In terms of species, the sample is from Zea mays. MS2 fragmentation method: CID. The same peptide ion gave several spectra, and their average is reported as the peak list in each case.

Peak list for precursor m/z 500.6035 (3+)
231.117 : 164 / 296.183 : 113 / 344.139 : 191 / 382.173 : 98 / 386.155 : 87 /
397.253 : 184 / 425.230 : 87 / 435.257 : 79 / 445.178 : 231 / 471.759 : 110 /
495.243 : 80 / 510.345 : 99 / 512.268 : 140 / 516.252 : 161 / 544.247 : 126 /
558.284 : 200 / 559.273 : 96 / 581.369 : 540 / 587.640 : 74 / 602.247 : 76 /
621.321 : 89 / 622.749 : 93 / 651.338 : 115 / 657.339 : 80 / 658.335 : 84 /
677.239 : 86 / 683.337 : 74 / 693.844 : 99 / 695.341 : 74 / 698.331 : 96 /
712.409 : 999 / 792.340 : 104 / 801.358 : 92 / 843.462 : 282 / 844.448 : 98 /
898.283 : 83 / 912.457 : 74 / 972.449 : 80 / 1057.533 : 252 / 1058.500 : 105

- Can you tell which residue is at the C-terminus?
  Residue: lysine (K).

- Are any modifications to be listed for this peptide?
  No, nothing to report.

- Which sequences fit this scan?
  1. ISIEDVMMAIHLK, probability 99%

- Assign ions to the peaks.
  397.253 -> y3, 510.345 -> y4, 581.369 -> y5, 712.409 -> y6, 843.462 -> y7, 471.759 -> y8²⁺, 1057.533 -> y9, 693.844 -> y12²⁺, 558.284 -> b5, 657.339 -> b6, 296.183 -> b3-H2O, 425.230 -> b4-H2O, 972.449 -> b9-H2O, 231.117 -> internal-VM, 344.139 -> internal-EDV

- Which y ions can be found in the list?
  y3, y4, y5, y6, y7, y8, y9 and y12.

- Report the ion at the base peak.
  mz=712.409; ion=y6; description=the last 6 residues (MAIHLK), charge 1+

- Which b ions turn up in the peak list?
  b5 and b6.